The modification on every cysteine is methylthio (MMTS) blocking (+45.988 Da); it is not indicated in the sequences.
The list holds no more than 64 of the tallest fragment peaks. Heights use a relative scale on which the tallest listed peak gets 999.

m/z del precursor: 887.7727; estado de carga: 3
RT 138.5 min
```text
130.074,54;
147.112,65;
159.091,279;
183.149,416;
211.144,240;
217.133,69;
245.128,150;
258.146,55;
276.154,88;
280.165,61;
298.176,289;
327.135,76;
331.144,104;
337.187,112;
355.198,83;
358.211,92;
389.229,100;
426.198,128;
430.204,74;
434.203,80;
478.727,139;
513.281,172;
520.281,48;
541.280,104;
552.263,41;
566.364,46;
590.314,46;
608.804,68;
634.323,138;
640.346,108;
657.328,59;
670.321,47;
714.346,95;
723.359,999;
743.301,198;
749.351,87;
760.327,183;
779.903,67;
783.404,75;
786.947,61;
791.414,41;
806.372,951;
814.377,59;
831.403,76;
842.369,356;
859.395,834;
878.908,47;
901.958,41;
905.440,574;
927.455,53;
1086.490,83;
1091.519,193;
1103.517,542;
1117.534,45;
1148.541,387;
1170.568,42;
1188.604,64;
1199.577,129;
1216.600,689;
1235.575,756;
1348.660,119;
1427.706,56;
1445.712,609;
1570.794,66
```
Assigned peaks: 147.11 (y1 +K) | 276.15 (y2 +E) | 520.28 (y4 +ML) | 634.32 (y5 +N) | 749.35 (y6 +D) | 806.37 (y7 +G) | 905.44 (y8 +V) | 1091.52 (y9 +W) | 1148.54 (y10 +G) | 1235.58 (y11 +S) | 1348.66 (y12 +I) | 1445.71 (y13 +P) | 723.36 (y13++) | 779.90 (y14++ +I) | 901.96 (y16++ +PF) | 434.20 (b4) | 760.33 (b7 +PDN) | 859.40 (b8 +V) | 1103.52 (b10 +PF) | 1216.60 (b11 +I) | 1570.79 (b15) | 258.15 (y2-H2O) | 1427.71 (y13-H2O) | 743.30 (b7-NH3) | 842.37 (b8-NH3) | 1086.49 (b10-NH3) | 1199.58 (b11-NH3) | 831.40 (a8) | 1188.60 (a11) | 183.15 (int IP-CO) | 211.14 (int IP) | 217.13 (int PF-CO) | 245.13 (int PF) | 280.17 (int PIS-H2O) | 298.18 (int PIS) | 355.20 (int PISG) | 358.21 (int PFI) | 426.20 (int PDNV) | 541.28 (int PISGW) | 640.35 (int PISGWV) | 670.32 (int PDNVPF) | 159.09 (immonium W)
Peptide: VGYNPDNVPFIPISGWVGDNMLEK, probability 0.99
Modified residues: none; Theoretical neutral mass: 2660.2945 Da; Error: +0.7 ppm; Cleavages seen: 16 of 23; Source protein: Tr-type G domain-containing protein (PSON_ATCC_30995.1.T0830067, A0A8S1PPF7); Neutral mass: 2660.296 Da

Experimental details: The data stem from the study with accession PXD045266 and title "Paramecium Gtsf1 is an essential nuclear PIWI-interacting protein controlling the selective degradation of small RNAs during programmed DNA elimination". The sample originates from Paramecium triaurelia. Recorded for this sample: strain: 51; material: whole cells; time: about 1.5 h before onset of autogamy; extract: anti-FLAG immunoprecipitation. Enzymatic digestion was performed using trypsin. Data were collected on LTQ Orbitrap Elite.